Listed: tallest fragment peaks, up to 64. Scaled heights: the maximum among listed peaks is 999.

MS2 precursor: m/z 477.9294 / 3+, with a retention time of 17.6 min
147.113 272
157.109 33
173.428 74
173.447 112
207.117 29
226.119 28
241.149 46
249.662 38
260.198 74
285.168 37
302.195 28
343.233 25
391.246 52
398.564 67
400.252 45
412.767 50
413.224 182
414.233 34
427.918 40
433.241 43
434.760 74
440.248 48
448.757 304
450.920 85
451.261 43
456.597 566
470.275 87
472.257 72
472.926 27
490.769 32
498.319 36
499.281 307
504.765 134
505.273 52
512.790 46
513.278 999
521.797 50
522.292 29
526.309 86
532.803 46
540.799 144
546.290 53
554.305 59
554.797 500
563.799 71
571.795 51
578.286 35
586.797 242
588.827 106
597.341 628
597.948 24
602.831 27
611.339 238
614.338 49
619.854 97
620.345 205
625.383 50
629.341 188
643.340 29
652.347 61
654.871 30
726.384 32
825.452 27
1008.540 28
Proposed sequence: RQQIVRDEM[Oxidation]LK (99%)
Molecular formula: C59H106N20O19S; Precursor mass error: -0.0 ppm; Matched intensity: 47%; Backbone bonds with an ion: 9 of 10; Protein: Translation initiation factor IF-2 (infB, Q18BH4); Protein's organism: Clostridioides difficile; Residues the ladder does not order: R1-Q2
Identified fragments:
- 147.113: y1
- 207.117: b3²⁺
- 260.198: y2
- 285.168: b2
- 343.233: y3-CH4SO
- 391.246: b6²⁺
- 413.224: b3
- 440.248: b7-NH3²⁺
- 448.757: b7²⁺
- 456.597: prec-CH4SO³⁺
- 472.257: prec-NH3³⁺
- 498.319: a4
- 504.765: b8-NH3²⁺
- 513.278: b8²⁺
- 526.309: b4
- 578.286: b9-NH3²⁺
- 586.797: b9²⁺
- 625.383: b5
- 629.341: y10-H2O²⁺
- 643.340: b10²⁺
- 1008.540: b8-NH3

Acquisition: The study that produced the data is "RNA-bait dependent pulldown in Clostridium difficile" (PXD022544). Taxonomy: Clostridioides difficile 630. Sample conditions: strain: 630; material: cell lysate; extract: RNA-bait pull-down eluate (streptavidin beads). Cleavage enzyme: trypsin. The instrument was Orbitrap Fusion, and the fragmentation method was HCD.